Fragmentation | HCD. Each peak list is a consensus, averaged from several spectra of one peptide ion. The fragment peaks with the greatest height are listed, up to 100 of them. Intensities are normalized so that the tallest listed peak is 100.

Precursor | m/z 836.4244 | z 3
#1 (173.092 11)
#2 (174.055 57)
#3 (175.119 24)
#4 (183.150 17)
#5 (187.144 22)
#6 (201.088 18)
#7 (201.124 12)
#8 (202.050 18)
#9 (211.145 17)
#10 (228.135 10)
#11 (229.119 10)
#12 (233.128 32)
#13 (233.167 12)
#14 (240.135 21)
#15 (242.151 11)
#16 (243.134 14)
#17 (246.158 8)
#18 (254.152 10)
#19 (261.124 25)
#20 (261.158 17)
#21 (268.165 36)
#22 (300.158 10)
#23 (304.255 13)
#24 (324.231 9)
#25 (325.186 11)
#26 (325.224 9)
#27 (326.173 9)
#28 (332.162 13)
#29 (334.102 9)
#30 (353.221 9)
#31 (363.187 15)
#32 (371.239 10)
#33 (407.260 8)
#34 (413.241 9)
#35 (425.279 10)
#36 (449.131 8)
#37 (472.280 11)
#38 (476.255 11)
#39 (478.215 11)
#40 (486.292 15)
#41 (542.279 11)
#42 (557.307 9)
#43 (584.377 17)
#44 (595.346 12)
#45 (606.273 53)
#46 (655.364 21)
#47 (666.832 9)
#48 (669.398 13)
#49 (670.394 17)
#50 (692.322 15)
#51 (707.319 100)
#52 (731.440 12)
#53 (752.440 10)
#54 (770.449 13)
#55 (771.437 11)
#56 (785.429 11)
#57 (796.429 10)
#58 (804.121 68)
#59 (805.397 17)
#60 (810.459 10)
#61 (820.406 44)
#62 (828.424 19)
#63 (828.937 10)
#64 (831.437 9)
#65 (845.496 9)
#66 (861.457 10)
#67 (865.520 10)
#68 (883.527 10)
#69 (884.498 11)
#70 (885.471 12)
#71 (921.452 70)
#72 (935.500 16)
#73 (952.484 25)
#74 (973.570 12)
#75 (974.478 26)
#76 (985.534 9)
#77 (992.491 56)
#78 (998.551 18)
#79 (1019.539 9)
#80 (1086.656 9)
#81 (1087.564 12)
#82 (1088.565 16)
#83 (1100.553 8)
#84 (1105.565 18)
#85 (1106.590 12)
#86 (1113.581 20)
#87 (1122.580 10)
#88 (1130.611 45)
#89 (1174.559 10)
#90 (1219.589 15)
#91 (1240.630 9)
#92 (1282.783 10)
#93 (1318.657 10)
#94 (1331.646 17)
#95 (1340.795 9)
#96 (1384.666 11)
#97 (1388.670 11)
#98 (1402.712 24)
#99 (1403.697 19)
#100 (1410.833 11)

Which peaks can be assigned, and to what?
707.319 = y7, 921.452 = y9, 992.491 = y10, 606.273 = y6, 820.406 = y8, 974.478 = y10-H2O, 1402.712 = b12, 1113.581 = b10, 1403.697 = b12 M+1, 1105.565 = y11, 998.551 = b9, 183.150 = a2, 211.145 = b2, 1331.646 = b11, 1088.565 = y11-NH3, 363.187 = y3, 669.398 = b6, 770.449 = b7, 1087.564 = y11-H2O, 1384.666 = b12-H2O, 173.092 = y3-H2O++, 478.215 = y4, 883.527 = b8, 425.279 = b4, 865.520 = b8-H2O, 752.440 = b7-H2O, 324.231 = b3, 449.131 = internal DDW[Dioxidation], 407.260 = b4-H2O

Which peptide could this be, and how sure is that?
LPLTLMTLDDW[Dioxidation]ALATITGADSEK
Confidence in the match: secure
Next best: none in contention

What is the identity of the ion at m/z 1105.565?
m/z 1105.565: y11, the last 11 residues (LATITGADSEK), charge 1+.